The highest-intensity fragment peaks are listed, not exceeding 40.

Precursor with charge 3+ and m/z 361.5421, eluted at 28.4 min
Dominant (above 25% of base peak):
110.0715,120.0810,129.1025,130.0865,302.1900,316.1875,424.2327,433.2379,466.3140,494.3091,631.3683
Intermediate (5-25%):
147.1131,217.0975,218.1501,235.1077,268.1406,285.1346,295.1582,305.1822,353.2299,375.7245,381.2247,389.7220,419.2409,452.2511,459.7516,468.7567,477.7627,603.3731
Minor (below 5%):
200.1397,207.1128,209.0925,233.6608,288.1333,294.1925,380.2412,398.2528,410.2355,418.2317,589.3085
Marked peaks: 147.1131 -> y1, 218.1501 -> y2, 305.1822 -> y3, 452.2511 -> y4, 589.3085 -> y5, 295.1582 -> y5 2+, 268.1406 -> b2, 381.2247 -> b3, 494.3091 -> b4, 631.3683 -> b5, 316.1875 -> b5 2+, 389.7220 -> b6 2+, 433.2379 -> b7 2+, 468.7567 -> b8 2+, 129.1025 -> y1-H2O, 130.0865 -> y1-NH3, 200.1397 -> y2-H2O, 424.2327 -> b7-H2O 2+, 459.7516 -> b8-H2O 2+, 353.2299 -> a3, 466.3140 -> a4, 603.3731 -> a5, 207.1128 -> internal FS-CO, 217.0975 -> internal FS-H2O, 235.1077 -> internal FS, 285.1346 -> internal HF, 110.0715 -> imm. H, 120.0810 -> imm. F
Shortlist:
1. [-17.0265]-QRLIHFSAK (prob. 99%)
Modified residues: cyclisation to pyroglutamate on the N-terminus | Chemical formula: C50H79N15O12 | Calculated monoisotopic mass: 1081.6033 Da | Precursor mass error: +1.1 ppm | Explained intensity: 81% | Cleavages seen: 7 of 8 | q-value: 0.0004 | Neutral mass: 1081.604 Da

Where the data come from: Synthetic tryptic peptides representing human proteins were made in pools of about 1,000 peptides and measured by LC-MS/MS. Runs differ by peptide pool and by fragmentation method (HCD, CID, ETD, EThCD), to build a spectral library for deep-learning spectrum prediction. Conditions of this sample: run type: standard; material: synthetic tryptic peptide pool. MS/MS on Orbitrap Fusion ETD, fragmentation by HCD. Material: synthetic peptides.